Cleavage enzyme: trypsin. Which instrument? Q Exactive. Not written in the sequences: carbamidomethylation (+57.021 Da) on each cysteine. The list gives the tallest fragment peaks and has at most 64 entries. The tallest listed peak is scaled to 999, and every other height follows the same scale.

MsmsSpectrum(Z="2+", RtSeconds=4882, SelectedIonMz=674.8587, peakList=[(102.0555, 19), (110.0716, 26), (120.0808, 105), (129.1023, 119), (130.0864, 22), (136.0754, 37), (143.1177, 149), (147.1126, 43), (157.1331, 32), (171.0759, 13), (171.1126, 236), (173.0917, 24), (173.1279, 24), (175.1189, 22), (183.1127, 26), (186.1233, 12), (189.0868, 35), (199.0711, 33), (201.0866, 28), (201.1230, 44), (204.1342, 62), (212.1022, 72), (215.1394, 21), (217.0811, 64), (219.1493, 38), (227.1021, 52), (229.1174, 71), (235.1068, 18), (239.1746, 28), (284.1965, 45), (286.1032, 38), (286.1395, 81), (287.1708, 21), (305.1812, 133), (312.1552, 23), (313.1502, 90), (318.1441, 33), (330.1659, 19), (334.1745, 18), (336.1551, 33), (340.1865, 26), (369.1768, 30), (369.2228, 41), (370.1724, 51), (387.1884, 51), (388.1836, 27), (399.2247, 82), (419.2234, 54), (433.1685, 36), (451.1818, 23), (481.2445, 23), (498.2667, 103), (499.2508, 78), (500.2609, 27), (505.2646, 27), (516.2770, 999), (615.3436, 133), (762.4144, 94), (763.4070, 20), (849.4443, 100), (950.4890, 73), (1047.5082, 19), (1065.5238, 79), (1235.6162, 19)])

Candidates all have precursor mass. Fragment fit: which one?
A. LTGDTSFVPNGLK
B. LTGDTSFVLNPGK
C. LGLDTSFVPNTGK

C
A count of matched b and y ions gives 4 for A, 5 for B and 14 for C.

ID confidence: probable, 90%
Lower-ranked matches: VALDTSFVPNTGK [outside chance, 5%]
Peak annotations (first sequence):
ion	m/z
y5	516.28
b2	171.11
a2	143.12
y3	305.18
y6	615.34
y1-H2O	129.10
immonium F	120.08
y5-H2O	498.27
y8	849.44
y7	762.41
internal PNT	313.15
b4	399.22
internal GLD	286.14
y10	1065.52
y5-NH3	499.25
y9	950.49
internal PN	212.10
internal LD	229.12
internal DT	217.08
y2	204.13
y4	419.22
internal PNTG	370.17
internal GLDT	387.19
b3	284.20
internal LD-CO	201.12
y1	147.11
internal TS	189.09
internal DT-H2O	199.07
internal TSF-H2O	318.14
internal TSF	336.16
internal DTSF	451.18
internal LDT-H2O	312.16
y1-NH3	130.09
y3-H2O	287.17
internal LDT	330.17
y10-H2O	1047.51
y12	1235.62
internal SF	235.11
internal SFV	334.17
internal TS-H2O	171.08
y2-H2O	186.12